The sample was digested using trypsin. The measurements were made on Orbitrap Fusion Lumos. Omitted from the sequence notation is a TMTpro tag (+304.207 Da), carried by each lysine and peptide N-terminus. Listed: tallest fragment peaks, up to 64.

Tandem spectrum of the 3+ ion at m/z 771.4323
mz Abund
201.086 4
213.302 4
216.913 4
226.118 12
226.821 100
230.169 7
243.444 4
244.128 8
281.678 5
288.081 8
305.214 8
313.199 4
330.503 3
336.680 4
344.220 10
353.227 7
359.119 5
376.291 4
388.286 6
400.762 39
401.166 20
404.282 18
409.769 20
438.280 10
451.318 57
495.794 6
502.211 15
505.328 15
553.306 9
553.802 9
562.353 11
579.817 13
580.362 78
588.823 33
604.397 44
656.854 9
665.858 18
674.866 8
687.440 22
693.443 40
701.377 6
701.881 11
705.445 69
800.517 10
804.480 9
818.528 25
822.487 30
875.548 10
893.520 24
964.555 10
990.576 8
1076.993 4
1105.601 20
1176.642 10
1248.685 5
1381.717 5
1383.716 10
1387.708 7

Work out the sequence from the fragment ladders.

The neutral mass is 2311.275 Da for the 3+ precursor at m/z 771.4323.

y ladder from the C-terminus, baseline water + proton = 19.018:
y1 451.318: +432.300 = K(+304.21)
y2 580.362: +129.044 = E
y3 693.443: +113.081 = L/I
y4 822.487: +129.044 = E
y5 893.520: +71.033 = A
y6 964.555: +71.035 = A
What is left from the last y ion to MH+: 1347.73 = an unread stretch

Starting from a proton (1.007), the b series reads from the N-terminus:
b1 404.282: +403.275 = V with the terminal +304.21
b2 505.328: +101.046 = T
b3 604.397: +99.069 = V
b4 705.445: +101.048 = T
b5 818.528: +113.083 = L/I
b6 875.548: +57.020 = G
b7 990.576: +115.028 = D
b8 1105.601: +115.025 = D
b9 1176.642: +71.041 = A

b 1176.642 plus y 964.555 differs from the neutral mass plus two protons by 172.09 = a gap, perhaps A + T

Reading, N- to C-terminus: VTVTLGDDA<gap 172.09>AAELEK (unresolved stretches are given as masses). Any L could be I.

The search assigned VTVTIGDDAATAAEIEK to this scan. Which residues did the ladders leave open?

172.09 Da is AT, whose residues add up to 172.085.
The whole peptide comes to 2311.277 Da, against 2311.275 measured.

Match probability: 0.99
Interpreted peaks: 580.362 [y2+], 705.445 [b4+], 451.318 [y1+], 604.397 [b3+], 693.443 [y3+], 822.487 [y4+], 818.528 [b5+], 893.520 [y5+], 687.440 [b4-H2O+], 1105.601 [b8+], 401.166 [IGDD internal], 404.282 [b1+], 505.328 [b2+], 226.118 [AAT-H2O internal], 562.353 [y2-H2O+], 875.548 [b6+], 964.555 [y6+], 800.517 [b5-H2O+], 1176.642 [b9+], 804.480 [y4-H2O+], 244.128 [AAT internal], 305.214 [tag ion], 990.576 [b7+], 288.081 [GDD internal], 281.678 [y2-H2O++], 359.119 [GDDA internal], 201.086 [AE internal]